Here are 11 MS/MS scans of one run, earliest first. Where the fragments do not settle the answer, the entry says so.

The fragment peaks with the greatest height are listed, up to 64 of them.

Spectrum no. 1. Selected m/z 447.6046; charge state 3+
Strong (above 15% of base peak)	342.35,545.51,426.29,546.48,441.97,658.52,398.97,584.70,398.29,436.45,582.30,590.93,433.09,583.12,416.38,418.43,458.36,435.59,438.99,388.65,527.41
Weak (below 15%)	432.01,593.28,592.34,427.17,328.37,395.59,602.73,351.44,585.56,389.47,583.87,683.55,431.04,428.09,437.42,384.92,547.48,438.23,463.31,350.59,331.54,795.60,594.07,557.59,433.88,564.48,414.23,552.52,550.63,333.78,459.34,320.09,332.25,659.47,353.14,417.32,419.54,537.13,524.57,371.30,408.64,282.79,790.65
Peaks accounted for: 342.35 [b(3)++] | 398.29 [y(6)++] | 398.97 [b(4)++] | 416.38 [y(3)] | 417.32 [y(3) 13C] | 418.43 [b(1)] | 419.54 [b(1) 13C] | 441.97 [parent-H2O+++] | 463.31 [b(5)++] | 527.41 [b(6)++ or y(4)-H2O] | 545.51 [y(4)] | 583.87 [b(7)++] | 658.52 [y(5)] | 659.47 [y(5) 13C] | 683.55 [b(3)] | 795.60 [y(6)]
Peptide call: [TMTpro]-LQHLEQLR
Reliability: confident, 99%
Lower-ranked matches: -
Molecular formula: C53[13C]7H102N16[15N]2O16
Mass error: +1.7 ppm
Backbone bonds with an ion: 6 of 7
Observed mass: 1339.792 Da
Stretches of unproven order: Q6-L7

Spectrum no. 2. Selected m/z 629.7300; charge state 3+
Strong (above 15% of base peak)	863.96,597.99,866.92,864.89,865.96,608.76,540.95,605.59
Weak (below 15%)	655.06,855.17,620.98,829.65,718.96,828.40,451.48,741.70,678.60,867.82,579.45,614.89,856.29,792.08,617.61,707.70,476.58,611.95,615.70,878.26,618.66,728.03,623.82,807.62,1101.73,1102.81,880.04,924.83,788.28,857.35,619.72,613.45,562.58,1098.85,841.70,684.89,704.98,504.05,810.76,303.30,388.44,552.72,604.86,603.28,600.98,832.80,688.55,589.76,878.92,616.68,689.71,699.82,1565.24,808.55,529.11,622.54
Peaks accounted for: 451.48 [y(1)] | 476.58 [b(3)++] | 540.95 [b(4)++] | 579.45 [y(2)] | 605.59 [b(5)++] | 655.06 [b(6)++] | 678.60 [y(3)] | 718.96 [b(7)++] | 741.70 [y(7)++] | 807.62 [y(4)] | 808.55 [y(4) 13C]
Peptide call: [TMTpro]-TLK[TMTpro]EEVQK[TMTpro]
Reliability: fairly confident, 90%
Lower-ranked matches: -
Molecular formula: C66[13C]21H150N14[15N]6O24
Mass error: +1.2 ppm
Backbone bonds with an ion: 6 of 7
Species: Homo sapiens
Observed mass: 1886.168 Da
Stretches of unproven order: L2-K3

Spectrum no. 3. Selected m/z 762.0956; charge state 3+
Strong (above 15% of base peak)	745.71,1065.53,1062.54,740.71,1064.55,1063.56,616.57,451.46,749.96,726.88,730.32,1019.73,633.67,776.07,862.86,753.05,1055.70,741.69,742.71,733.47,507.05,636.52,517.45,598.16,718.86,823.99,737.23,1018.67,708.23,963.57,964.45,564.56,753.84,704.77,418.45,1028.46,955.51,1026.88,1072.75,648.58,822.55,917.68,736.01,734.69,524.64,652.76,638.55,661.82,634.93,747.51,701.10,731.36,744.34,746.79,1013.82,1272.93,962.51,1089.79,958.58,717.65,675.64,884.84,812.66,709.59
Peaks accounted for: 451.46 [y(1)] | 507.05 [y(3)++ or b(6)++] | 564.56 [y(4)++] | 636.52 [y(6)++] | 701.10 [y(7)++] | 917.68 [b(11)++] | 955.51 [y(11)++]
Peptide call: [TMTpro]-AYLMTEGSDEK[TMTpro]K[TMTpro]
Reliability: fairly confident, 90%
Lower-ranked matches: -
Molecular formula: C82[13C]21H169N17[15N]6O31S
Mass error: +2.1 ppm
Backbone bonds with an ion: 5 of 11
Species: Homo sapiens
Observed mass: 2283.265 Da
Stretches of unproven order: Y2-T5, G7-S8, D9-K11

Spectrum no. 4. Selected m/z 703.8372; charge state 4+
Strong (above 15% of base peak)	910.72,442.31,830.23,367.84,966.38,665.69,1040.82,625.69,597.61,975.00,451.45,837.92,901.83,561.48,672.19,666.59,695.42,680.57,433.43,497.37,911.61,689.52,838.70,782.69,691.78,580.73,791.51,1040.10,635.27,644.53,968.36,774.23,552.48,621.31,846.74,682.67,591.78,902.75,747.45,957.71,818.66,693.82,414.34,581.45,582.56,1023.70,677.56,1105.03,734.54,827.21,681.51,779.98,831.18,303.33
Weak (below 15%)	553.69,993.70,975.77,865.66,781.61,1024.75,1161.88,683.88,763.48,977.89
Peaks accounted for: 303.33 [b(2)++] | 367.84 [b(3)++] | 414.34 [a(1)] | 433.43 [b(4)++] | 442.31 [b(1)] | 497.37 [b(5)++] | 561.48 [b(6)++] | 597.61 [b(11)+++] | 635.27 [b(12)+++] | 689.52 [b(8)++ or b(13)+++] | 693.82 [y(15)+++] | 734.54 [b(3)] | 747.45 [y(5)] | 782.69 [y(11)++] | 827.21 [b(10)++] | 846.74 [y(12)++] | 910.72 [y(13)++] | 1023.70 [y(7)] | 1024.75 [y(7) 13C] | 1040.10 [y(15)++]
Peptide call: [TMTpro]-HYEMQQQQFQHLYQEWER
Reliability: confident, 99%
Lower-ranked matches: -
Molecular formula: C120[13C]7H179N33[15N]2O36S
Mass error: +1.7 ppm
Backbone bonds with an ion: 11 of 17
Species: Homo sapiens
Observed mass: 2811.320 Da
Stretches of unproven order: Q8-Q10, Q14-R18

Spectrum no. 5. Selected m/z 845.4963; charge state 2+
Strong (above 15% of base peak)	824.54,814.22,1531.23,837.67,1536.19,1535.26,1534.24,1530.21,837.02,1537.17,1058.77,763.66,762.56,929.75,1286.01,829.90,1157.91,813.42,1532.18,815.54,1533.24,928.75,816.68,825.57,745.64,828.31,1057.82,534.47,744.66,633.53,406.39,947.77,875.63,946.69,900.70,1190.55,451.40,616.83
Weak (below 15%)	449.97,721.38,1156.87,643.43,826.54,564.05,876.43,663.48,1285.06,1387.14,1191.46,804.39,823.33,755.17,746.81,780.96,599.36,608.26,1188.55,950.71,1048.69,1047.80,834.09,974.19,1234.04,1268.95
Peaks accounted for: 406.39 [b(1)] | 534.47 [b(2)] | 633.53 [b(3)] | 643.43 [y(6)] | 744.66 [y(7) or b(4)-H2O] | 745.64 [b(4)-NH3] | 746.81 [b(4)-NH3 13C] | 762.56 [b(4)] | 815.54 [y(8)] | 875.63 [b(5)] | 876.43 [b(5) 13C] | 928.75 [y(9)] | 946.69 [b(6)] | 1047.80 [b(7)] | 1057.82 [y(10)] | 1156.87 [y(11)] | 1285.06 [y(12)]
Peptide call: [TMTpro]-TQVELATGQLGLR
Reliability: confident, 99%
Lower-ranked matches: -
Molecular formula: C67[13C]7H129N19[15N]2O23
Mass error: +2.1 ppm
Backbone bonds with an ion: 7 of 12
Species: Homo sapiens
Observed mass: 1688.978 Da
Stretches of unproven order: G8-R13

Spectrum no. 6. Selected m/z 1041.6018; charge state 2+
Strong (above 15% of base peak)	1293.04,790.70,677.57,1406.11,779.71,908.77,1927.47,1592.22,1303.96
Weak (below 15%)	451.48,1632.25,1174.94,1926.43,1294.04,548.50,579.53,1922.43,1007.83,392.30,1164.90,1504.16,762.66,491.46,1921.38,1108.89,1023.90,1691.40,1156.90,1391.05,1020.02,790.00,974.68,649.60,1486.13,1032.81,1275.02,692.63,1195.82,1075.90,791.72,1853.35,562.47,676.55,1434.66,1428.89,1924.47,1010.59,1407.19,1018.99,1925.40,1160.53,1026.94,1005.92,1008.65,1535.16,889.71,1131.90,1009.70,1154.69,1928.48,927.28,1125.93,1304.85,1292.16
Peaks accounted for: 392.30 [b(1)] | 451.48 [y(1)] | 491.46 [b(2)] | 548.50 [b(3)] | 562.47 [y(2)-NH3] | 579.53 [y(2)] | 649.60 [a(4)] | 677.57 [b(4)] | 692.63 [y(3)] | 762.66 [a(5) or y(4)-NH3] | 779.71 [y(4)] | 790.70 [b(5)] | 791.72 [b(5) 13C] | 908.77 [y(5)] | 974.68 [b(7)] | 1007.83 [y(6)] | 1008.65 [y(6) 13C] | 1032.81 [parent-H2O++] | 1075.90 [b(8)] | 1108.89 [y(7)] | 1156.90 [b(9)-H2O] | 1174.94 [b(9)] | 1195.82 [y(8)] | 1275.02 [y(9)-H2O] | 1293.04 [y(9)] | 1294.04 [y(9) 13C] | 1303.96 [b(10)] | 1304.85 [b(10) 13C] | 1391.05 [b(11)] | 1406.11 [y(10)] | 1407.19 [y(10) 13C] | 1486.13 [b(12)-H2O] | 1504.16 [b(12)] | 1535.16 [y(11)] | 1592.22 [y(12)] | 1632.25 [b(13)]
Peptide call: [TMTpro]-SVGELPSTVESLQK[TMTpro]
Reliability: confident, 99%
Lower-ranked matches: -
Molecular formula: C79[13C]14H158N18[15N]4O30
Mass error: +1.2 ppm
Backbone bonds with an ion: 13 of 13
Species: Homo sapiens
Observed mass: 2081.189 Da
Stretches of unproven order: none

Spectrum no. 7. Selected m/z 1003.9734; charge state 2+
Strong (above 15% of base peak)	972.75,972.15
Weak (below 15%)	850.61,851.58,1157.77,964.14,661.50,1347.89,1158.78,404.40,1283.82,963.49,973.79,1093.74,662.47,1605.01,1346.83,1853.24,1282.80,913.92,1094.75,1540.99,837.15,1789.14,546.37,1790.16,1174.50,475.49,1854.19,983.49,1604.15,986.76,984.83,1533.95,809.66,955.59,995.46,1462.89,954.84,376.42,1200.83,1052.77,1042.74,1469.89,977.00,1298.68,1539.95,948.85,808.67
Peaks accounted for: 404.40 [b(1)] | 546.37 [b(3)] | 850.61 [y(7)] | 1042.74 [b(7)] | 1157.77 [b(8)] | 1158.78 [b(8) 13C] | 1346.83 [y(11)]
Peptide call: [TMTpro]-VAADM[Oxidation]FSDGNFNWGR
Reliability: fairly confident, 90%
Lower-ranked matches: -
Molecular formula: C82[13C]7H128N22[15N]2O27S
Mass error: +2.3 ppm
Backbone bonds with an ion: 5 of 14
Species: Homo sapiens
Observed mass: 2005.932 Da
Stretches of unproven order: M5-S7, G9-R15

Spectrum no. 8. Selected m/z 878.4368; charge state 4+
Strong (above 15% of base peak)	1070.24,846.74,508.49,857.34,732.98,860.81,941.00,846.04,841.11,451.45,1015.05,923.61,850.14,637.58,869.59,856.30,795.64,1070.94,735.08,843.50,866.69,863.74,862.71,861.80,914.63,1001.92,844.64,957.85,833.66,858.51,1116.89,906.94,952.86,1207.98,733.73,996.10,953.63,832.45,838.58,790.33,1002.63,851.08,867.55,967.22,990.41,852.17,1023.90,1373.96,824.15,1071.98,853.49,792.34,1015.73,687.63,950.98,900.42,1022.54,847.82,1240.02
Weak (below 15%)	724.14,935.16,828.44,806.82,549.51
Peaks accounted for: 451.45 [y(1)] | 508.49 [y(2)] | 637.58 [y(3)] | 687.63 [b(3)-H2O] | 732.98 [y(12)++] | 790.33 [y(13)++] | 795.64 [y(5)] | 833.66 [y(14)++] | 863.74 [b(5)] | 914.63 [b(13)-H2O++] | 923.61 [b(13)++] | 967.22 [b(14)++] | 1015.05 [b(15)-H2O++]
Peptide call: [TMTpro]-LWTSASDQQM[Oxidation]TEFSNPSPSTSISAEGK[TMTpro]
Reliability: fairly confident, 90%
Lower-ranked matches: -
Molecular formula: C138[13C]14H238N34[15N]4O54S
Mass error: +1.8 ppm
Backbone bonds with an ion: 8 of 26
Species: Homo sapiens
Observed mass: 3509.718 Da
Stretches of unproven order: L1-A5, S6-F13, P16-I22, S23-A24

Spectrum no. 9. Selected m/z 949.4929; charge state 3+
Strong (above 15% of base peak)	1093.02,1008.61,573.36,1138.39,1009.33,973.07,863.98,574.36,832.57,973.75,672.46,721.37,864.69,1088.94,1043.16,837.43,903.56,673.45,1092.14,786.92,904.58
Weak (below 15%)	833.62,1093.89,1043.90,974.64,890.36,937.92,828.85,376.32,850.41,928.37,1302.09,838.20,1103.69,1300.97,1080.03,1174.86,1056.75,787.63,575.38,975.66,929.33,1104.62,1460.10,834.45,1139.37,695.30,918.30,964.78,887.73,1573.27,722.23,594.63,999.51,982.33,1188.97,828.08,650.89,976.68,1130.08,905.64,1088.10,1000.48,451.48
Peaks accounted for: 376.32 [b(1)] | 573.36 [y(5)] | 574.36 [y(5) 13C] | 672.46 [y(6)] | 721.37 [b(12)-H2O++ or y(14)-H2O++] | 786.92 [b(13)++] | 828.08 [b(14)-H2O++] | 832.57 [y(7)] | 833.62 [y(7) 13C] | 837.43 [b(14)++] | 863.98 [b(15)-H2O++] | 887.73 [b(6)] | 903.56 [y(8)] | 928.37 [b(16)-H2O++] | 973.75 [a(7)] | 1103.69 [y(10)] | 1104.62 [y(10) 13C] | 1300.97 [b(10)]
Peptide call: [TMTpro]-APLSTLNGEISALTAEAAC[Carbamidomethyl]VPADDR
Reliability: confident, 99%
Lower-ranked matches: -
Molecular formula: C114[13C]7H201N31[15N]2O43S
Mass error: +4.1 ppm
Backbone bonds with an ion: 10 of 24
Species: Homo sapiens
Observed mass: 2845.457 Da
Stretches of unproven order: P2-L6, N7-I10, S11-L13, E16-A17, P21-R25

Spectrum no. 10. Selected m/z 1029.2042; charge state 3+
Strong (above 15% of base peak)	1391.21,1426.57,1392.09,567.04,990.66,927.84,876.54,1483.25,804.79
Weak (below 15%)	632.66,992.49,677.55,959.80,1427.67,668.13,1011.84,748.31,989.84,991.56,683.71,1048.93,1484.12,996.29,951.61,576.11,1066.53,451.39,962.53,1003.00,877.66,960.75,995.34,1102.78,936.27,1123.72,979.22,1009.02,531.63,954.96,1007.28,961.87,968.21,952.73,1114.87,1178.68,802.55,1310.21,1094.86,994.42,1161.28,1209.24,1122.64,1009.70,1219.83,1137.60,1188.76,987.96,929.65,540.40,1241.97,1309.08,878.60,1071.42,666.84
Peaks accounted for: 683.71 [b(9)++] | 748.31 [b(10)++] | 804.79 [b(11)++] | 876.54 [y(8)] | 877.66 [y(8) 13C] | 959.80 [b(6)] | 960.75 [b(6) 13C] | 990.66 [y(9)] | 991.56 [y(9) 13C] | 992.49 [b(14)++] | 1048.93 [b(15)++] | 1219.83 [b(8)-NH3]
Peptide call: [TMTpro]-VSLLEIYNEELFDLLNPSSDVSER
Reliability: tentative, 60%
Lower-ranked matches: -
Observed mass: 3084.591 Da

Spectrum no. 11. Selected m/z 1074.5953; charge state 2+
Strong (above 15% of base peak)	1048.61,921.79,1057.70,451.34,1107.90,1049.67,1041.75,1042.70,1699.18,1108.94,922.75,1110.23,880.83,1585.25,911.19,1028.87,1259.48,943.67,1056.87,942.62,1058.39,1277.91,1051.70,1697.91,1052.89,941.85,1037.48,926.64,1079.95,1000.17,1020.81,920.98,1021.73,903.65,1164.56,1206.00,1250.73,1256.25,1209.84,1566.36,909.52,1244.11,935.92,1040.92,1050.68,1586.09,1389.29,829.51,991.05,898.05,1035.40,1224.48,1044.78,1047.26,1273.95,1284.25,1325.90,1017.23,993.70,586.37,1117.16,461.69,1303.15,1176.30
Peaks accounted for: 451.34 [y(1)] | 586.37 [b(5)] | 829.51 [b(7)] | 903.65 [y(5)-H2O] | 921.79 [y(5)] | 922.75 [y(5) 13C] | 942.62 [b(8)] | 1020.81 [y(6)] | 1041.75 [b(9)] | 1107.90 [y(7)] | 1108.94 [y(7) 13C] | 1209.84 [b(11)-H2O] | 1697.91 [b(15)]
Peptide call: [Acetyl]-MEAVLNELVSVEDLLK[TMTpro]
Reliability: confident, 99%
Lower-ranked matches: -
Molecular formula: C89[13C]7H163N19[15N]2O31S
Mass error: +1.9 ppm
Backbone bonds with an ion: 7 of 15
Species: Homo sapiens
Observed mass: 2147.176 Da
Stretches of unproven order: M1-L5, N6-E7, E12-L15

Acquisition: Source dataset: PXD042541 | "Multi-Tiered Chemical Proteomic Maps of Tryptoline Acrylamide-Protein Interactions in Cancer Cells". The material is from Homo sapiens. Human cancer cells treated with alkynylated stereoprobes; labelled proteins enriched and analysed by multiplexed chemoproteomic LC-MS/MS on Orbitrap Fusion/Eclipse. Conditions of this sample: strain: Ramos; material: cells. Digestion was done with trypsin. The peptide ions were fragmented by CID. Fragment masses are of low resolution, good to about 0.5 m/z.